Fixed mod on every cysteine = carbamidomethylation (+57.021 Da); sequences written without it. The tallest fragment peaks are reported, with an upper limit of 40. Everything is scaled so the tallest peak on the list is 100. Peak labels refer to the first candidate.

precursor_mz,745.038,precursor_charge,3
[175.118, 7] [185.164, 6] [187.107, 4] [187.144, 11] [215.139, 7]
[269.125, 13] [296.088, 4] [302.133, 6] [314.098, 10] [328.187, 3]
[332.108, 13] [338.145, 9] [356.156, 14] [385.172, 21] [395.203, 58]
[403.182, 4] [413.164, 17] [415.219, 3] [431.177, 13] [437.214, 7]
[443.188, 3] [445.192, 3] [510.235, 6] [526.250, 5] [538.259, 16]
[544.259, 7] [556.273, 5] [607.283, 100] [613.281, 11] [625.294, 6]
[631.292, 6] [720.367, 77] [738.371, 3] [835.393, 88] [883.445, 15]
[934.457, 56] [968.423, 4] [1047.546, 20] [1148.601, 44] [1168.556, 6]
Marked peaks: y1 +R 175.12; y3 +YG 395.20; y4 +D 510.24; y5 +P 607.28; y6 +L 720.37; y7 +D 835.39; y8 +V 934.46; y9 +L 1047.55; y10 +T 1148.60; b3 +ESD 332.11; b4 +V 431.18; b5 +L 544.26; b6 +S 631.29; b3-H2O 314.10; b4-H2O 413.16; b5-H2O 526.25; b6-H2O 613.28; b10-H2O 968.42; b12-H2O 1168.56; a4 403.18; internal SV 187.11; internal TL-CO 187.14; internal TL 215.14; internal PGN 269.13; internal SDV 302.13; internal DVL 328.19; internal SPGN 356.16; internal SDVL 415.22; internal PGNSVT 556.27
Candidate: ESDVLSPGNSVTLVDLPDYGR
Chance of being right: 99%
PTMs: none
Molecular formula: C96H153N25O36
Cleavages seen: 13 of 20
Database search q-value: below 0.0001
Protein's organism: Sordaria macrospora
Order taken from the database: E1-D3, P7-V11, Y19-G20

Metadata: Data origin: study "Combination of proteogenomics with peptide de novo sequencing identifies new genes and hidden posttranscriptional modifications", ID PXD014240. organism=Sordaria macrospora. Conditions of this sample: strain: R19027 (wild type); genotype: wild type; genome: PRJNA391581; material: mycelium; time: 7 days; medium: BMM liquid medium; method: trypsin digestion, pH 8. Enzymatic digestion was performed using trypsin.